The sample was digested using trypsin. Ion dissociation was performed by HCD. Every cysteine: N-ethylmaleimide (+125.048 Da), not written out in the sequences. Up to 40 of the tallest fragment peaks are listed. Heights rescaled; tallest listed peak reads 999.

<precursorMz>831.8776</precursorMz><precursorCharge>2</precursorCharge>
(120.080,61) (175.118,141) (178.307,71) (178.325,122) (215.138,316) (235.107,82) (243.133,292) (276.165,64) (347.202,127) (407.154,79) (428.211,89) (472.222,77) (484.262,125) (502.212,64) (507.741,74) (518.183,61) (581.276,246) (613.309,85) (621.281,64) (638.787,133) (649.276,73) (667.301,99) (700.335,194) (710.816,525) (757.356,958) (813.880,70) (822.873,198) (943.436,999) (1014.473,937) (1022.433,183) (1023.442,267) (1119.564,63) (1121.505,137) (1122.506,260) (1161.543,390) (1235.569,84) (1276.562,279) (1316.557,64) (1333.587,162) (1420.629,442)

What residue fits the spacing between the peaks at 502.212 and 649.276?
Subtraction gives 147.064, which matches the residue mass of phenylalanine (F) (147.068).

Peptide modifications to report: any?
Yes: deamidation on N5.

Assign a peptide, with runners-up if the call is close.
LESGN[Deamidated]FAWGSEHATR
Probability: 0.99
Other possibilities: none close

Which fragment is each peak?
y8 at 943.436; y7 at 757.356; y9 at 1014.473; y13++ at 710.816; y13 at 1420.629; y10 at 1161.543; a2 at 215.138; b2 at 243.133; y11 at 1276.562; y10++ at 581.276; parent-H2O++ at 822.873; y6 at 700.335; y12 at 1333.587; y1 at 175.118; y11++ at 638.787; y3 at 347.202; y4 at 484.262; y12++ at 667.301; y5 at 613.309; internal-SGN[Deamidated]F at 407.154; y8++ at 472.222; y9++ at 507.741; b6 at 649.276; y2 at 276.165; b5 at 502.212; b12 at 1316.557; immonium F at 120.080

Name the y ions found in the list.
y1, y2, y3, y4, y5, y6, y7, y8, y9, y10, y11, y12 and y13.

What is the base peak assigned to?
The identity of the m/z 943.436 peak is y8: the last 8 residues (WGSEHATR), charge 1+.

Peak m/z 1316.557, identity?
m/z 1316.557: b12, the first 12 residues (LESGNFAWGSEH), charge 1+.